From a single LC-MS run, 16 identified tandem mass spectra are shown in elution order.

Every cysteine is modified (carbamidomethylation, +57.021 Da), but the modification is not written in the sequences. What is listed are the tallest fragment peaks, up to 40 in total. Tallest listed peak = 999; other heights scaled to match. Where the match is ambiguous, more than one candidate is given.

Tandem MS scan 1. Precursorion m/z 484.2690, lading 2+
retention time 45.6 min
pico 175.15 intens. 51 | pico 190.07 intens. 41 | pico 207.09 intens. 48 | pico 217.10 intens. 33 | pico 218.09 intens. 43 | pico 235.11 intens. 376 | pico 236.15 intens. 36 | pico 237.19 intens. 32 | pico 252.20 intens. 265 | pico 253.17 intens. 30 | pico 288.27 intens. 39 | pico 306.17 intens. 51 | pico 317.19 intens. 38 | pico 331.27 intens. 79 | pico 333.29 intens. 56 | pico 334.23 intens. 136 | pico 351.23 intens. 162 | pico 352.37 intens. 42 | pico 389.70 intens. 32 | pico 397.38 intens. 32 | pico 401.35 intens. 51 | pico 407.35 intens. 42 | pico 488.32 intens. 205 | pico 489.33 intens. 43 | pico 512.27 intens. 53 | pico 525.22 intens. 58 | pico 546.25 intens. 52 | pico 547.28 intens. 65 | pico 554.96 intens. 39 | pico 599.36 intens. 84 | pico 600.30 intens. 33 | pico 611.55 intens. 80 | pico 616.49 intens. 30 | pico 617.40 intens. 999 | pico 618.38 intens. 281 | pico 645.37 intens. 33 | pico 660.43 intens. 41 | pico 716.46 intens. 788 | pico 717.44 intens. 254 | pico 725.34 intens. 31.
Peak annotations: y1 at 175.15, b2-17 at 235.11, b2 at 252.20, y2 at 288.27, b3-18 at 333.29, b3-17 at 334.23, b3 at 351.23, b3 13C at 352.37, y3 at 401.35, y4 at 488.32, y4 13C at 489.33, y5-18 at 599.36, y5 at 617.40, y5 13C at 618.38, y6 at 716.46, y6 13C at 717.44
Best match: NHVESLLR - 99%
Calculated monoisotopic mass: 966.5247 Da
Explained intensity: 78%
Source protein: ABC transporter substrate-binding protein (B9G79_02405, A0A1Z3N540)

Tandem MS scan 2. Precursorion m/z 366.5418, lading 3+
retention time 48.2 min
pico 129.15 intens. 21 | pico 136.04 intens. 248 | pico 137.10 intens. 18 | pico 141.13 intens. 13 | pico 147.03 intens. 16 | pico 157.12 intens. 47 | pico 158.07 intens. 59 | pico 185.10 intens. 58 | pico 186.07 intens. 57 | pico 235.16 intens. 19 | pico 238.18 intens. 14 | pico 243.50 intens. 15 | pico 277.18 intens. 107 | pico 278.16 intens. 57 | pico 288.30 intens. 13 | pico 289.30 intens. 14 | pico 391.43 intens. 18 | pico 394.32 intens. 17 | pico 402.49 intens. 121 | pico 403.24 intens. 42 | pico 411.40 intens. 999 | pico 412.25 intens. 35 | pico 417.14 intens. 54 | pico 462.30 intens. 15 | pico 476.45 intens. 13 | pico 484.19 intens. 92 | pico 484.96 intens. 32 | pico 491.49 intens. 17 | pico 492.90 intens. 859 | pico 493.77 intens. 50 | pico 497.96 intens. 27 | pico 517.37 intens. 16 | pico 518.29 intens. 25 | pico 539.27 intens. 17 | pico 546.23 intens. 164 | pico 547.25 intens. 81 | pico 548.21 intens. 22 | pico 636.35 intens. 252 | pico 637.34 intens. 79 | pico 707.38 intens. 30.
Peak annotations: y1-18 at 129.15, immonium Y at 136.04, b2 at 277.18, y4 or y8-18^2+ at 402.49, y8^2+ at 411.40, y9-17^2+ or y9-18^2+ at 484.19, y9^2+ at 492.90, y6 at 636.35, y6 13C at 637.34, y7 at 707.38
Best match: LYNAPHLAAK - 99%
Calculated monoisotopic mass: 1096.6029 Da
Explained intensity: 73%
Source protein: 3-phosphoshikimate 1-carboxyvinyltransferase (aroA, Q6MHP5)

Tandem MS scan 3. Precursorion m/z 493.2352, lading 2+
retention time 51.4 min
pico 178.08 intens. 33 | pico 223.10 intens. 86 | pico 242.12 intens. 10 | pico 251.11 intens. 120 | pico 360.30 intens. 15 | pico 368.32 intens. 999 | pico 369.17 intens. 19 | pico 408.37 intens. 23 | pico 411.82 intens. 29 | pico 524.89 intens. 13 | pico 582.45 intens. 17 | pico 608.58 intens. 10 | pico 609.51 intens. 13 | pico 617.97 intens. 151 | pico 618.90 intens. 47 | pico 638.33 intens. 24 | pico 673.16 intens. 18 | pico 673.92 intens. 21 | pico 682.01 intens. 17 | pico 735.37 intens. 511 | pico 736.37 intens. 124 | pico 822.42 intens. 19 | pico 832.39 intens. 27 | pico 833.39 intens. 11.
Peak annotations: a2 at 223.10, b2 at 251.11, y6^2+ at 368.32, y7^2+ at 411.82, y5 at 638.33, y6 at 735.37, y6 13C at 736.37
Best match: YSPYDNVK - 99%
Calculated monoisotopic mass: 984.4553 Da
Explained intensity: 80%

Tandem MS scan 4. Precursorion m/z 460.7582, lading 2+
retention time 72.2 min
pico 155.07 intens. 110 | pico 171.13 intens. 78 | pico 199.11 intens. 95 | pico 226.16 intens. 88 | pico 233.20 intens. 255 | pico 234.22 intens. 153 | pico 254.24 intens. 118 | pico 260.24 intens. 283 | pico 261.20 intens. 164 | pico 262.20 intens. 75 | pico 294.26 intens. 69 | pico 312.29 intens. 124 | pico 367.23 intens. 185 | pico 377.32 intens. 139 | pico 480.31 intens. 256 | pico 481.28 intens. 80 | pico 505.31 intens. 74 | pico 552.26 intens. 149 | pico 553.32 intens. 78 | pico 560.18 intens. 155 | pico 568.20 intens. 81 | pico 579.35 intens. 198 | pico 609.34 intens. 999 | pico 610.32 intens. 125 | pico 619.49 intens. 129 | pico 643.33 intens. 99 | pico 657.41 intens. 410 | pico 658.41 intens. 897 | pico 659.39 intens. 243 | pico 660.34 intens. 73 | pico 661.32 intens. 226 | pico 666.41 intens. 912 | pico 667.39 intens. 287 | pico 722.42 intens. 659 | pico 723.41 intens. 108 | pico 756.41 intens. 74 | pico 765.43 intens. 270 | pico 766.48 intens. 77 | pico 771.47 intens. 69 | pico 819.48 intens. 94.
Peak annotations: a2 at 171.13, b2 at 199.11, y2 at 260.24, b3-18 at 294.26, b3 at 312.29, y4 at 552.26, y5 at 609.34, y5 13C at 610.32, b6-18 at 643.33, b6 at 661.32, y6 at 722.42, y6 13C at 723.41, b7-18 at 756.41, y7 at 819.48
Best match: TPLGYELK - 99%
Calculated monoisotopic mass: 919.5015 Da
Explained intensity: 36%
Source protein: Purine nucleoside phosphorylase (B9G79_00710, A0A1Z3ND13)

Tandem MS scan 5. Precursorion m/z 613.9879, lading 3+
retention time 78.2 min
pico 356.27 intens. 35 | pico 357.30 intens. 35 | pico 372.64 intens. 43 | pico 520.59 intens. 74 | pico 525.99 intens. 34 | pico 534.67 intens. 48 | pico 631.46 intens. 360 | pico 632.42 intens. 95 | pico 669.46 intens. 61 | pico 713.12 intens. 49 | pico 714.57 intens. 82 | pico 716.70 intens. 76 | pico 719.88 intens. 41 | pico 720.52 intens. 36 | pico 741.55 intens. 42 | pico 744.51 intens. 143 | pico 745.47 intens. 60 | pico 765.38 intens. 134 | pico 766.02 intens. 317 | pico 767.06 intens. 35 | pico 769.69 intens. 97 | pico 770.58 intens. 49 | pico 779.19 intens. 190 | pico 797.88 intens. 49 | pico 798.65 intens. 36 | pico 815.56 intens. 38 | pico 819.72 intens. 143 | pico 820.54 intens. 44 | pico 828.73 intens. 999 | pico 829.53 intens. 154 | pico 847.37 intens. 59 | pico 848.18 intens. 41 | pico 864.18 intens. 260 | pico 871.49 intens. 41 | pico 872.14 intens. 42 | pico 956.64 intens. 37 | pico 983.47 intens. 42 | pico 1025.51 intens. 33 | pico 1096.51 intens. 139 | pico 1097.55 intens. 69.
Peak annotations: y6 at 631.46, y6 13C at 632.42, b13^2+ at 669.46, b14^2+ at 713.12, y14^2+ at 714.57, b15^2+ at 741.55, y7 at 744.51, y7 13C at 745.47, y15^2+ at 779.19, b16^2+ at 797.88, y8 at 815.56, y16-18^2+ at 819.72, y16^2+ at 828.73, b17^2+ at 847.37, y17^2+ at 864.18, b10 at 1025.51, b11 at 1096.51, b11 13C at 1097.55
Best match: IAVEGHTDSDAIQSGLVK - 99%
Calculated monoisotopic mass: 1838.9374 Da
Explained intensity: 66%
Source protein: Flagellar motor protein MotB (motB, Q6MIX5)

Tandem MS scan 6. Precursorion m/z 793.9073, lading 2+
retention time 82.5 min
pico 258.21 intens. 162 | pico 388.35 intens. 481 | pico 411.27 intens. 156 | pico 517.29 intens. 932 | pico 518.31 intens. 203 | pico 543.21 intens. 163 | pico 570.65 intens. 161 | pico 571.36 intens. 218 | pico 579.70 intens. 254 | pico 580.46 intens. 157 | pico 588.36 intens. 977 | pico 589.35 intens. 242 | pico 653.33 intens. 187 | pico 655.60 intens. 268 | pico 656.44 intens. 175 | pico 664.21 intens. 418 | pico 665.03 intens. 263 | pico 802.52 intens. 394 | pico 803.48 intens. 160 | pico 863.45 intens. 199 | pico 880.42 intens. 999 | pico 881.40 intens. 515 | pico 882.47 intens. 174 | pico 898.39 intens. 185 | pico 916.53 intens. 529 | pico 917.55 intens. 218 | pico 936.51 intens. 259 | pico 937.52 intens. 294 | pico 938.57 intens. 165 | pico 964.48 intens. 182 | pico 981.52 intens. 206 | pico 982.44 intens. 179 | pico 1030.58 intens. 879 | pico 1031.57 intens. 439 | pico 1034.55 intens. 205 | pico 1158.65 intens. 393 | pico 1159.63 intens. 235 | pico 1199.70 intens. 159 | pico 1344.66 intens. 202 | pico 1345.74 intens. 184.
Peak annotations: y2-17 at 258.21, y3 at 388.35, b4-18 at 411.27, y4 at 517.29, y4 13C at 518.31, y5-17 at 571.36, y5 at 588.36, y5 13C at 589.35, b6-18 at 653.33, y7 at 802.52, y7 13C at 803.48, b8-18 at 880.42, b8-18 13C at 881.40, b8 at 898.39, y8 at 916.53, y8 13C at 917.55, b9-18 at 981.52, y9 at 1030.58, y9 13C at 1031.57, y10 at 1158.65, y10 13C at 1159.63, b11 at 1199.70, y12 at 1344.66, y12 13C at 1345.74
Best match: EIGEQNNLTAEIQK - 99%
Calculated monoisotopic mass: 1585.7948 Da
Explained intensity: 72%

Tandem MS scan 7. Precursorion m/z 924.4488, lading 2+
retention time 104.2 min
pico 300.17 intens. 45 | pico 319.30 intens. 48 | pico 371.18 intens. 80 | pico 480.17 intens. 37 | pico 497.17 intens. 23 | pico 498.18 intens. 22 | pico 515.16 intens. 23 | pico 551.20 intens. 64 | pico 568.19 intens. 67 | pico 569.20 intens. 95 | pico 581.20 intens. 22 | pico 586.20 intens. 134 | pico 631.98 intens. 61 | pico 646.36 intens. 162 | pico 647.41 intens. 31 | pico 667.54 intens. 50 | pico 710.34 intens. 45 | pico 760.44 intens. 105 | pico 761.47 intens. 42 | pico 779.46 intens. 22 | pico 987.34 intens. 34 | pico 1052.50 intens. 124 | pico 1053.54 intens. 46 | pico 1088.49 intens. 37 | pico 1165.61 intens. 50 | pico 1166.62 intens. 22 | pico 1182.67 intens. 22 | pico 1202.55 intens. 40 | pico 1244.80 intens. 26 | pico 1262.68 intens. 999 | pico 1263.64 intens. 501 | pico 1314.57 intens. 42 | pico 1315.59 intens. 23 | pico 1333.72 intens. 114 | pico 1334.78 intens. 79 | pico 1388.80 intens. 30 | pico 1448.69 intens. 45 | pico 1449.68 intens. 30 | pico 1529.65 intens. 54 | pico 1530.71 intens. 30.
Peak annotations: y3 at 319.30, b5-18 at 497.17, b5 at 515.16, b6-18 at 568.19, b6-17 at 569.20, b6 at 586.20, y11^2+ at 631.98, y6 at 646.36, y6 13C at 647.41, y12^2+ at 667.54, y7 at 760.44, y7 13C at 761.47, b8-17 at 779.46, y9 at 1052.50, y9 13C at 1053.54, b10 at 1088.49, y10 at 1165.61, y10 13C at 1166.62, b11 at 1202.55, y11-18 at 1244.80, y11 at 1262.68, y11 13C at 1263.64, y12 at 1333.72, y12 13C at 1334.78, y13 at 1448.69, y13 13C at 1449.68, b14 at 1529.65, b14 13C at 1530.71
Best match: TNPSDAPLEYNPMVATK - 99%
Calculated monoisotopic mass: 1846.8771 Da
Explained intensity: 87%
Source protein: Uncharacterized protein (B9G79_12915, A0A1Z3NA96)

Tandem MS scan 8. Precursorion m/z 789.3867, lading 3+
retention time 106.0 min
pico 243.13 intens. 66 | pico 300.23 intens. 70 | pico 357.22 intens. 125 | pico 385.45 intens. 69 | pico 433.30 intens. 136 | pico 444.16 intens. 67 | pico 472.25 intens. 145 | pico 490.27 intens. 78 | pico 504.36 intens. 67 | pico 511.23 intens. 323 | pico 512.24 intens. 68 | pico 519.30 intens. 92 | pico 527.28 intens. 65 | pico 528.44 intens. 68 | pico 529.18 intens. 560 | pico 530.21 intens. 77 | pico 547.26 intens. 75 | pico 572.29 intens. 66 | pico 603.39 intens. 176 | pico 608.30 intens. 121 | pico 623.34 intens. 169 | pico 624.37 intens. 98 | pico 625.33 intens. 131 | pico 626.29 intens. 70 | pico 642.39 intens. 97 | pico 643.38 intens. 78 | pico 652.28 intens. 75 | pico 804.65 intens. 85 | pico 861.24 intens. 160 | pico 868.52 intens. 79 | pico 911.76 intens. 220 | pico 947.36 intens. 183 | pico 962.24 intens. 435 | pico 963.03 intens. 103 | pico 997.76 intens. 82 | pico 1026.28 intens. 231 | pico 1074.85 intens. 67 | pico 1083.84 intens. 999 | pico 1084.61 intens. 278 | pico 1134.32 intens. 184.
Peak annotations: b5 at 444.16, b6-18 at 527.28, y16^3+ at 608.30, y14^2+ at 804.65, y15^2+ at 861.24, y8 at 868.52, y16^2+ at 911.76, y17^2+ at 962.24, y18^2+ at 997.76, y19^2+ at 1026.28, y20^2+ at 1083.84, y21^2+ at 1134.32
Best match: VTDGATTLLYCGDMVPTSTHVK - 99%
Calculated monoisotopic mass: 2365.1294 Da
Explained intensity: 43%
Source protein: Putative metal-dependent hydrolase (Bd2896, Q6MJ87)

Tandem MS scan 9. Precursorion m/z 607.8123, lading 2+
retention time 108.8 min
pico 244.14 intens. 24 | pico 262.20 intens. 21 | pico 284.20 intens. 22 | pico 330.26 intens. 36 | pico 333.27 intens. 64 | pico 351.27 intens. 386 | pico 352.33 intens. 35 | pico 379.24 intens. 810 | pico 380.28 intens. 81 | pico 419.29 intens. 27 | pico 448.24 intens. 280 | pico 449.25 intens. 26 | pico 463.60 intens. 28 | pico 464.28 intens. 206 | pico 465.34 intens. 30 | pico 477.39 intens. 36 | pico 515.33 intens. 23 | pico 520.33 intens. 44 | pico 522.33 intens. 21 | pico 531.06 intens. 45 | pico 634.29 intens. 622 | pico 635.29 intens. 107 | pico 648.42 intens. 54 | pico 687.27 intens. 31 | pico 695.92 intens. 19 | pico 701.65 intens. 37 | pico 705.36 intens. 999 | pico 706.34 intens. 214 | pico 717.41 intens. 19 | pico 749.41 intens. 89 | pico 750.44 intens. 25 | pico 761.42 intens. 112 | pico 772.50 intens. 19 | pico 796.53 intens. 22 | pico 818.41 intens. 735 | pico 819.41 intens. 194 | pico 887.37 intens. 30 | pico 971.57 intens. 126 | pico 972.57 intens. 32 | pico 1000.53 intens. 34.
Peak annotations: y2-18 at 244.14, y2 at 262.20, b3 at 284.20, y3 at 333.27, b4-18 at 379.24, b4-18 13C at 380.28, y4 at 448.24, y4 13C at 449.25, y5 at 634.29, y5 13C at 635.29, y6-18 at 687.27, y6 at 705.36, y6 13C at 706.34, b7-18 at 749.41, y7 at 818.41, y7 13C at 819.41, y9-17 at 971.57, y9-17 13C at 972.57
Best match: EPGILAWDASR - 99%
Calculated monoisotopic mass: 1213.6091 Da
Explained intensity: 78%
Source protein: DUF1266 domain-containing protein (B9G79_02885, A0A1Z3N541)

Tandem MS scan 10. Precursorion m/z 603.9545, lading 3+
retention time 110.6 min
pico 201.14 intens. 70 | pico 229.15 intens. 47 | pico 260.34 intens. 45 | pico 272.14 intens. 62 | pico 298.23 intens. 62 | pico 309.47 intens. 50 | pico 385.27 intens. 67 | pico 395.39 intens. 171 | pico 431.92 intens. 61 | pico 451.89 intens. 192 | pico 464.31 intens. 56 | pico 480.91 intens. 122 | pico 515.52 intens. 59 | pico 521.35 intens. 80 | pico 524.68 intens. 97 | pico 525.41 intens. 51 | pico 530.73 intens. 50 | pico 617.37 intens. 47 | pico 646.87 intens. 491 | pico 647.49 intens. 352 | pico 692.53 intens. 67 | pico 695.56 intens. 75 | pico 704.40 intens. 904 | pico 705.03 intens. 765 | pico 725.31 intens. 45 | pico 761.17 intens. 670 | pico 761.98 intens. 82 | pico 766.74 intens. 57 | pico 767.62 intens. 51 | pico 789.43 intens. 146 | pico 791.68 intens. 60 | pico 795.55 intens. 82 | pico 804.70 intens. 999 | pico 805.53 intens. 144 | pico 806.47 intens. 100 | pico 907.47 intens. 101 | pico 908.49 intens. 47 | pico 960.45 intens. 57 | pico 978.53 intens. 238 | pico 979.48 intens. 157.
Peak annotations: b3-18 at 272.14, b4-18 at 385.27, y7^2+ at 395.39, y8^2+ at 451.89, y5 at 617.37, y11^2+ at 646.87, y12^2+ at 704.40, y13^2+ at 761.17, y7 at 789.43, y14-18^2+ at 795.55, y14^2+ at 804.70
Best match: DSSLDYQVLGDAHFSR - 90%
Calculated monoisotopic mass: 1808.8329 Da
Explained intensity: 54%
Source protein: Purine nucleoside phosphorylase (Bd3792, Q6MGX7)

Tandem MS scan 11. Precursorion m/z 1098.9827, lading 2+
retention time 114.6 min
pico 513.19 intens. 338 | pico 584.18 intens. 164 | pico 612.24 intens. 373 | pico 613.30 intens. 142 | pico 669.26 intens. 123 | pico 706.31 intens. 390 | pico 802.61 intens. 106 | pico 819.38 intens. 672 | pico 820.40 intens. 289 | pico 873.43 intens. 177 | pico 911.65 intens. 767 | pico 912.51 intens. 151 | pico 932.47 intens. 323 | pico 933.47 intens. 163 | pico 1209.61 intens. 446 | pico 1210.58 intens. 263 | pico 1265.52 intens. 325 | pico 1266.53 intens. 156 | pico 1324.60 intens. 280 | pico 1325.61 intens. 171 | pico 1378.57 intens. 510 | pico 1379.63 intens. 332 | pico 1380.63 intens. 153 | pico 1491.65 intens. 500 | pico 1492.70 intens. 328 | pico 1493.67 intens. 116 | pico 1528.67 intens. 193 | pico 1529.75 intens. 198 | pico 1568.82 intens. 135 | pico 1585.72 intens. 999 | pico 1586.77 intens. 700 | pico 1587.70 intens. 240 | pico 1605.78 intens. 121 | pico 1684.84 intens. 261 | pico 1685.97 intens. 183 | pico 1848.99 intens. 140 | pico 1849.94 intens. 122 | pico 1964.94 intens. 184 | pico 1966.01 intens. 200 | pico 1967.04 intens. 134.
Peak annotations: y6 at 706.31, y7 at 819.38, y7 13C at 820.40, y8 at 932.47, y8 13C at 933.47, b11 at 1265.52, b11 13C at 1266.53, b12 at 1378.57, b12 13C at 1379.63, b13 at 1491.65, b13 13C at 1492.70, b14 at 1605.78
Best match: DM[Oxidation]EHVGGFDNFILNQDDSK - 90%
Calculated monoisotopic mass: 2195.9430 Da
Explained intensity: 36%
Source protein: Large ribosomal subunit protein bL28 (rpmB, A0A1Z3NAV2)

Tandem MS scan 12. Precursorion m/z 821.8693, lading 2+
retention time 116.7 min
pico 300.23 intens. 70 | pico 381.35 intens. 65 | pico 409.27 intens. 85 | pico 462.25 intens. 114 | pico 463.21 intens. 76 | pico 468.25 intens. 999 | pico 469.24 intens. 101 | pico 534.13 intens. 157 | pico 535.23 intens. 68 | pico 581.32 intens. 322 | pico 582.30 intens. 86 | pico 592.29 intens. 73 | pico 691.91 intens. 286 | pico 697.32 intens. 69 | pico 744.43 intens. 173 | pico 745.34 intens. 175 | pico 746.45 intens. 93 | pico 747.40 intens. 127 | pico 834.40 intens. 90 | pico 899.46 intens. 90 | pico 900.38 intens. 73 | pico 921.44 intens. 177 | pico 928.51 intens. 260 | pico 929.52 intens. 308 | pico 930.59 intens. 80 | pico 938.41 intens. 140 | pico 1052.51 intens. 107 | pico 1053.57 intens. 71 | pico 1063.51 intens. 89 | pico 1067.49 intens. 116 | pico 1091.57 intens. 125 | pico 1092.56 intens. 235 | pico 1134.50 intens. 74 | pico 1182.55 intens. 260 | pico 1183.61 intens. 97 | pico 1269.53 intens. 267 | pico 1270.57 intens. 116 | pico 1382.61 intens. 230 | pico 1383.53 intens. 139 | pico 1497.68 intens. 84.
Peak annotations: y3 at 381.35, b5-18 at 534.13, b5-18 13C at 535.23, y5 at 581.32, y5 13C at 582.30, b6-18 at 697.32, y6 at 744.43, b8 at 899.46, y8 at 928.51, y9 at 1091.57
Best match: SYDDAYIAYAEAYK - 90%
Calculated monoisotopic mass: 1641.7199 Da
Explained intensity: 22%
Source protein: Uncharacterized protein (B9G79_17210, A0A1Z3NCH5)

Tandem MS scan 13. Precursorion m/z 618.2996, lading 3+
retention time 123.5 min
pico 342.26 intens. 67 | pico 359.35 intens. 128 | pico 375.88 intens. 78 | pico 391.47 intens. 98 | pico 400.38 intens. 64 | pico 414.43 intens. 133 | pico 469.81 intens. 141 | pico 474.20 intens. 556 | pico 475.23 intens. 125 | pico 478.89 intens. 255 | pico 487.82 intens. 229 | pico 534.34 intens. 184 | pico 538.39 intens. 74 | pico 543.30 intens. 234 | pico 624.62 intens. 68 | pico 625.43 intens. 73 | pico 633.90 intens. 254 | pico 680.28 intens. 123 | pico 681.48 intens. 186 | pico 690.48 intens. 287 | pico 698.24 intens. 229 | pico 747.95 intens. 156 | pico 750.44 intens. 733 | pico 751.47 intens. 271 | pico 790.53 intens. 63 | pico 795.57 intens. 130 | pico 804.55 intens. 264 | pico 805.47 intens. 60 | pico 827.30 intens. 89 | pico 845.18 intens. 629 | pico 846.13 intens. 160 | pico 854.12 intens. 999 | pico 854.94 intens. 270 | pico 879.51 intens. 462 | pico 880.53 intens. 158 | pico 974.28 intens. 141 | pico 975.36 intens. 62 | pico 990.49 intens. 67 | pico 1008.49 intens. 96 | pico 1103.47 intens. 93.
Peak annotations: y3-17 at 342.26, y3 at 359.35, y6^2+ at 375.88, y4 at 474.20, y4 13C at 475.23, b8-18^2+ at 478.89, b8^2+ at 487.82, b9-18^2+ at 543.30, b10-18^2+ at 624.62, b10^2+ at 633.90, b6-18 at 680.28, b11-18^2+ at 681.48, b11^2+ at 690.48, b6 at 698.24, b12^2+ at 747.95, y6 at 750.44, y6 13C at 751.47, b13-18^2+ at 795.57, b13^2+ at 804.55, b7-18 at 827.30, b7 at 845.18, b7 13C at 846.13, b14^2+ at 854.12, y7 at 879.51, y7 13C at 880.53, b8 at 974.28, b8 13C at 975.36, y8-18 at 990.49, y8 at 1008.49, b9 at 1103.47
Best match: EHWSGTFEEYLDLVK - 99%
Calculated monoisotopic mass: 1851.8679 Da
Explained intensity: 86%

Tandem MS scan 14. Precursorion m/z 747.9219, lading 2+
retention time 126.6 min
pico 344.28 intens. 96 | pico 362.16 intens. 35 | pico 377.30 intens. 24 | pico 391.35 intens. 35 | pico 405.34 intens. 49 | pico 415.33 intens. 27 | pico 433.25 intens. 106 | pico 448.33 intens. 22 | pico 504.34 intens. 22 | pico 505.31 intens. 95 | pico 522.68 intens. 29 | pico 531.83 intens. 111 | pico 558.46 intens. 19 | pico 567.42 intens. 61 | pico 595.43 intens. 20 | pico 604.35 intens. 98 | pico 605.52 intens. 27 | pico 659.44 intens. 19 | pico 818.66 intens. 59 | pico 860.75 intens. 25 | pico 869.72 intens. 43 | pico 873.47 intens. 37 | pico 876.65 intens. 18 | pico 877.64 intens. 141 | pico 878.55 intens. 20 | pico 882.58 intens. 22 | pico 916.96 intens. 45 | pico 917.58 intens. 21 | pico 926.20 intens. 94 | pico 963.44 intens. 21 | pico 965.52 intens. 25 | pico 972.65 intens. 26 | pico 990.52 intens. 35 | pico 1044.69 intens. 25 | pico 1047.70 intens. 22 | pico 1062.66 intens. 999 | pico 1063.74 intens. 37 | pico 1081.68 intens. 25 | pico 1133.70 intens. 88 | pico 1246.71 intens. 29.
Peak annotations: b3-18 at 344.28, b3 at 362.16, y3 at 377.30, a4 at 405.34, b4-18 at 415.33, b4 at 433.25, y4 at 448.33, y5 at 505.31, y10^2+ at 531.83, y11^2+ at 567.42, y6 at 604.35, y6 13C at 605.52, b6-18 at 659.44, y8 at 818.66, b8-18 at 873.47, y9 at 965.52, b9-18 at 972.65, b9 at 990.52, y10-18 at 1044.69, b10 at 1047.70, y10 at 1062.66, y10 13C at 1063.74, y11 at 1133.70, y12 at 1246.71
Best match: FTLAPFTLVGATTR - 99%
Calculated monoisotopic mass: 1493.8242 Da
Explained intensity: 78%
Source protein: Holliday junction branch migration complex subunit RuvB (ruvB, P61529)

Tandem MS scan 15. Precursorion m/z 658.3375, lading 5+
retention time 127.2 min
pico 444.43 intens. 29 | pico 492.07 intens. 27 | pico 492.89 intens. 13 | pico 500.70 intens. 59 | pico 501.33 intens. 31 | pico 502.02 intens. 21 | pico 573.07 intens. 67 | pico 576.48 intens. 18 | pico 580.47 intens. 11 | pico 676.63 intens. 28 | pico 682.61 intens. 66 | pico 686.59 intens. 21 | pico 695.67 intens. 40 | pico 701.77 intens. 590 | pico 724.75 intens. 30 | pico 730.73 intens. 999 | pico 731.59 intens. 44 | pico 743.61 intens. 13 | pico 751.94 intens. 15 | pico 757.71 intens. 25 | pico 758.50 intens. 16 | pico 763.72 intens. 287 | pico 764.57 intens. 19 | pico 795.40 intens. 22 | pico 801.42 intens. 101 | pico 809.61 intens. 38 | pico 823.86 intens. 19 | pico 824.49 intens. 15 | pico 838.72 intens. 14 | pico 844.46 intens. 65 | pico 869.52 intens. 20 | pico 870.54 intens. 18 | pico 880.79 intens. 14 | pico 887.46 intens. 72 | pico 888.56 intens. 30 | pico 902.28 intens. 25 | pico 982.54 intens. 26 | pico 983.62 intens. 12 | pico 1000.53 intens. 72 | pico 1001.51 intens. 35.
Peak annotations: b4 at 501.33, y18^3+ at 701.77, y19^3+ at 730.73, y20^3+ at 763.72, y21^3+ at 801.42, y13^2+ at 809.61, y15^2+ at 902.28, b9-18 at 982.54, b9-18 13C at 983.62
Best match: QPFQGTVELVSGEIGQDIAHYLHQSHQIR - 90%
Calculated monoisotopic mass: 3286.6483 Da
Explained intensity: 69%
Source protein: Heat-shock protein Hsp33 (B9G79_12500, A0A1Z3NA44)

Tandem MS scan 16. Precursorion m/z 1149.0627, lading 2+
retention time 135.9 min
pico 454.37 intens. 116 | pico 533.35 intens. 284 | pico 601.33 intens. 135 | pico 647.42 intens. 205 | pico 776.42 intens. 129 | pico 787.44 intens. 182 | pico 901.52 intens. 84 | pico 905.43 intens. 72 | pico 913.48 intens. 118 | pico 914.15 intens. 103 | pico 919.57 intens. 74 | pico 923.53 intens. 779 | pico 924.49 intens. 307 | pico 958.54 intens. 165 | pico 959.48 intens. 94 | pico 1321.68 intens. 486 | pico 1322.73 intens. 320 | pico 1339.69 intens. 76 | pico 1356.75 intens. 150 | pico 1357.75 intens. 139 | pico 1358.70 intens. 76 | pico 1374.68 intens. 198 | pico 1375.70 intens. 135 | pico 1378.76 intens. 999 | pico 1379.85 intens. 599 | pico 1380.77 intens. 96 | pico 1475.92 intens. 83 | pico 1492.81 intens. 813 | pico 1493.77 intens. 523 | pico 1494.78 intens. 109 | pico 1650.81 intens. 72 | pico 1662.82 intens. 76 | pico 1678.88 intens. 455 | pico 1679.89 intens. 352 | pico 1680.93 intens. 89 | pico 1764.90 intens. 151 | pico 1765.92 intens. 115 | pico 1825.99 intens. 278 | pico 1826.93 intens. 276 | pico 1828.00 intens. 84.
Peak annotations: b5-18 at 454.37, y5 at 533.35, b6-18 at 601.33, y6 at 647.42, y7 at 776.42, b7-18 at 787.44, b8-18 at 901.52, y8-18 at 905.43, y16^2+ at 913.48, b8 at 919.57, y8 at 923.53, y8 13C at 924.49, b9-18 at 958.54, y12 at 1321.68, y12 13C at 1322.73, b13-18 at 1356.75, b13-18 13C at 1357.75, b13 at 1374.68, b13 13C at 1375.70, y13 at 1378.76, y13 13C at 1379.85, y14 at 1492.81, y14 13C at 1493.77, b15 at 1650.81, y15 at 1678.88, y15 13C at 1679.89, b16 at 1764.90, b16 13C at 1765.92, y16 at 1825.99, y16 13C at 1826.93
Best match: EAGTIFWNGPMGIFENPAFAK - 90%
Calculated monoisotopic mass: 2296.0987 Da
Explained intensity: 91%
Source protein: Phosphoglycerate kinase (pgk, P62410)

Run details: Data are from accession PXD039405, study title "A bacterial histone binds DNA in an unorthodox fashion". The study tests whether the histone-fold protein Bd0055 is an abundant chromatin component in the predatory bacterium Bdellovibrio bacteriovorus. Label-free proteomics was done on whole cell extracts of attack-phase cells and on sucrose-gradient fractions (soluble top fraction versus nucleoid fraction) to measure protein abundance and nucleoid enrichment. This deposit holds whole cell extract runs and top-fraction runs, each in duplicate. The sample: organism: Bdellovibrio bacteriovorus; material: cells; extract: sucrose gradient top fraction (soluble cytosolic proteins); method: LTQ Orbitrap Velos, CID, 120 min stepped gradient. Digestion protease: trypsin. For these spectra the fragmentation method was CID. Fragment m/z values are accurate only to about 0.5.